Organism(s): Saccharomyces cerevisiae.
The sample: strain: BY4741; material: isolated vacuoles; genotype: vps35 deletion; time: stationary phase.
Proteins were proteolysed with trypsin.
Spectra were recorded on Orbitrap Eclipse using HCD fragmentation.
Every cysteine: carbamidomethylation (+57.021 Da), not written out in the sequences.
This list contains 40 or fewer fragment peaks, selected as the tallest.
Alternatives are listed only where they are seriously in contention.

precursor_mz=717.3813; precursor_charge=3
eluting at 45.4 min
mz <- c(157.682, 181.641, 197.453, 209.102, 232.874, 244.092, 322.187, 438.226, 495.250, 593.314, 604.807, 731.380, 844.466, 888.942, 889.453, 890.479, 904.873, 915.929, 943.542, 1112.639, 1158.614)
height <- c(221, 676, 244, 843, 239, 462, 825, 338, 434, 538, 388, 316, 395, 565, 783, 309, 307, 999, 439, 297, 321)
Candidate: REHGLPQGNFAVIIDGDALK
Confidence: highly likely, 90%
Molecular formula: C95H152N28O29; Calculated monoisotopic mass: 2149.1280 Da; Error: -2.8 ppm; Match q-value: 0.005; Protein: Phospholipid-transporting ATPase DNF2 (DNF2, Q12675); Residues: 1102-1121; Species: Saccharomyces cerevisiae; Observed mass: 2149.122 Da; Order taken from the database: R1-L5, P6-G8, F10-A11, I14-K20
Annotated peaks:
m/z 593.314: b5
m/z 244.092: int(GDA)
m/z 943.542: y9
m/z 495.250: b9^2
m/z 844.466: y8
m/z 438.226: b8^2
m/z 731.380: y7